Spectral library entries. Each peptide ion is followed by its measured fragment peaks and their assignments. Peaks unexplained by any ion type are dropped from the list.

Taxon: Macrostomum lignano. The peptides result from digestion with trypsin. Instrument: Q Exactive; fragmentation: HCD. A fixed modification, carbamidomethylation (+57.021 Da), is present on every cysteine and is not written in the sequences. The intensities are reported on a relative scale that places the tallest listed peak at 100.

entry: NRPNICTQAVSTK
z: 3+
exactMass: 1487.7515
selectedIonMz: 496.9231
mz: [101.071,129.102,130.086,133.043,147.113,212.103,248.160,254.124,271.151,301.150,335.192,434.261,482.247,505.297,567.338,595.332,633.356,734.404]
intensity: [8,34,20,68,28,13,23,15,18,14,51,20,100,20,25,39,13,27]
label: ["Imm-Q","y1-H2O","y1-NH3","Imm-C(cam)","y1","int PN","y2","b2-NH3","b2","int TQA","y3","y4","b4","y5","a5","b5","y6","y7"]
How sure: almost certain, 99%